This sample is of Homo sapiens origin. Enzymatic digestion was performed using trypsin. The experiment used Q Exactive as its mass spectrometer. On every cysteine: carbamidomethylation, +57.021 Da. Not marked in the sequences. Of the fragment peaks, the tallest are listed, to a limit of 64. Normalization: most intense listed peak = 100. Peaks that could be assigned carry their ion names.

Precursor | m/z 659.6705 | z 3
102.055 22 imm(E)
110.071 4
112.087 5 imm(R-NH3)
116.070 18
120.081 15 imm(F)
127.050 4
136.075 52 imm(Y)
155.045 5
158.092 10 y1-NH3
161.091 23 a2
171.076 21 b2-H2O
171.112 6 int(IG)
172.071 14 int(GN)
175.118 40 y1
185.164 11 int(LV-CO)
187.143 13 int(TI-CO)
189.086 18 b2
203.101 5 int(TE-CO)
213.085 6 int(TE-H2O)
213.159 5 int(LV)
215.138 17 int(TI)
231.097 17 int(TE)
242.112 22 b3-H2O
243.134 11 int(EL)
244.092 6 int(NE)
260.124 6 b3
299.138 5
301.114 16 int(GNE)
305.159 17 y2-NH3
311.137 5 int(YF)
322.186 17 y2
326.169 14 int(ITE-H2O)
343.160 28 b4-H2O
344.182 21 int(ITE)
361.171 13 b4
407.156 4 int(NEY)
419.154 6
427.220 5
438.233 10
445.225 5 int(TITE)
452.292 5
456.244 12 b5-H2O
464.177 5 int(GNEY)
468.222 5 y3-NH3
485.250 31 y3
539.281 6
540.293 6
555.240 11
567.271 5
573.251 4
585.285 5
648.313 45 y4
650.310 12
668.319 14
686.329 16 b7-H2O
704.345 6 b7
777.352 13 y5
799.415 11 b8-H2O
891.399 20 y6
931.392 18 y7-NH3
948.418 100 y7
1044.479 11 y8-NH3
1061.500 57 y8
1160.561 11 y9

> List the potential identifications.
TSATITELVIGNEYYFR (prob. 99%)

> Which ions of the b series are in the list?
b2, b3, b4 and b7.

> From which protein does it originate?
Myosin-binding protein C, slow-type (MYBPC1, Q00872), residues 988 to 1004.

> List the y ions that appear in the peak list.
y1, y2, y3, y4, y5, y6, y7, y8 and y9.

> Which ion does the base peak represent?
Peak at m/z 948.418, assigned y7: the last 7 residues (GNEYYFR), charge 1+.